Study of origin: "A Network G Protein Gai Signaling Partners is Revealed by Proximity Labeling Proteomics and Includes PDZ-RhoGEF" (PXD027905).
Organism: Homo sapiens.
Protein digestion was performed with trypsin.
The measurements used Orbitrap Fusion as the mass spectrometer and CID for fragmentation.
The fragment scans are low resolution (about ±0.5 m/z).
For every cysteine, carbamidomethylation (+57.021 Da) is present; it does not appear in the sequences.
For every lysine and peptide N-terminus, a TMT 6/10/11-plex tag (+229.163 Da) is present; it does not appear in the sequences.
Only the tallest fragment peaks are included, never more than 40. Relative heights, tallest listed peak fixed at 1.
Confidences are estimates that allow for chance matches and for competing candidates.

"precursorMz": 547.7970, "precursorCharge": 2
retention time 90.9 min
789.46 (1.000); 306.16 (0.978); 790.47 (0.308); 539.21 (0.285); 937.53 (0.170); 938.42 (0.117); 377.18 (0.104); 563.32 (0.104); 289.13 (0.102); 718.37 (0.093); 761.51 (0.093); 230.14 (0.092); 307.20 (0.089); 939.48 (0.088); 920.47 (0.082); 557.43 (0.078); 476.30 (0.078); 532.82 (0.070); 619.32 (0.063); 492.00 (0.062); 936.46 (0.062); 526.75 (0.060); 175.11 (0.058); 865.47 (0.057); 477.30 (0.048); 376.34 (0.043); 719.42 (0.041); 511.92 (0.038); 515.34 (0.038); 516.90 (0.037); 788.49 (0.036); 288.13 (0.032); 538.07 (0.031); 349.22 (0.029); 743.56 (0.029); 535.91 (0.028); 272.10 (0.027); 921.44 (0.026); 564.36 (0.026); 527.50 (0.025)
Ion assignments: 175.11 is y1 +R, 306.16 is y2 +M, 619.32 is y5 +SPE, 718.37 is y6 +V, 377.18 is b1 +F, 476.30 is b2 +V, 563.32 is b3 +S, 789.46 is b5 +PE, 920.47 is b6 +M, 288.13 is y2-H2O, 289.13 is y2-NH3, 349.22 is a1, 761.51 is a5, 564.36 is b3 isotope, 719.42 is y6 isotope, 790.47 is b5 isotope, 921.44 is b6 isotope
Match: FVSPEMR [probable]
Mass error: +0.1 ppm | Measured neutral mass: 1093.579 Da | Stretches of unproven order: P4-E5